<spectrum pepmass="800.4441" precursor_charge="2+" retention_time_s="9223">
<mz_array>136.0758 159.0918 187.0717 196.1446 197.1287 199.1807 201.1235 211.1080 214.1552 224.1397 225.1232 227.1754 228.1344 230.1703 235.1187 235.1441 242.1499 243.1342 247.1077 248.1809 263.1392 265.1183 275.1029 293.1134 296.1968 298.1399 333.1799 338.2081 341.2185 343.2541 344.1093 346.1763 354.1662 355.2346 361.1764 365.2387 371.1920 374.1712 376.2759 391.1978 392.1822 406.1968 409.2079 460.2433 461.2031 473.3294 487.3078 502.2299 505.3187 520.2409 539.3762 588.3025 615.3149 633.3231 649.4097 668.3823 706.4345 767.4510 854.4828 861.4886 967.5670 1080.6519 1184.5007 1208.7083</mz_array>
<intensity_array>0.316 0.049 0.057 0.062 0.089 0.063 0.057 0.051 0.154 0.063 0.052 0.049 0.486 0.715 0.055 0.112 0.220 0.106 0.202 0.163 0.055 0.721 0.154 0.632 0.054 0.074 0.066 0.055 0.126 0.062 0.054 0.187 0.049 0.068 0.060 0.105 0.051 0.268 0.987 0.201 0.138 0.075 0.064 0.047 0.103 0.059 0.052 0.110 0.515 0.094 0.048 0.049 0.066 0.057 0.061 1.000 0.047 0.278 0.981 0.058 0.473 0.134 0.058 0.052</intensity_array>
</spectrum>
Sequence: EYVQLISVYEK[TMT6plex]
Certainty: almost certain
Elemental formula: C72[13C]4H119N14[15N]O22 | Precursor mass error: -1.4 ppm | Backbone bonds with an ion: 9 of 10 | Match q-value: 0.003 | Source protein: Olfactomedin-4 (OLFM4, Q6UX06) | Taxon: Homo sapiens | Measured neutral mass: 1598.874 Da | Order not fixed by the main ion series: E1-Y2
Fragment matches:
mz,ion
136.08,imm Y
199.18,int(LI-CO)
201.12,int(IS)
214.16,int(QL-CO)
227.18,int(LI)
228.13,int(VQ)
230.17,tag ion
235.14,int(YV-CO)
242.15,int(QL)
263.14,int(YV)
265.12,a2
275.10,b2-H2O
293.11,b2
341.22,int(VQL)
355.23,int(QLI)
374.17,b3-H2O
376.28,y1
391.20,int(YVQ)
392.18,b3
487.31,y2-H2O
502.23,b4-H2O
505.32,y2
520.24,b4
615.31,b5-H2O
633.32,b5
668.38,y3
767.45,y4
854.48,y5
967.57,y6
1080.65,y7
1208.71,y8

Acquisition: The sample comes from Homo sapiens. Recorded for this sample: material: lung tissue; clinical group: never-smoker lung adenocarcinoma without EGFR or ALK alteration; extract: tryptic peptides, high-pH reversed-phase fraction, global proteome; fraction: 7. Proteolysis: trypsin. These are HCD spectra acquired on Q Exactive.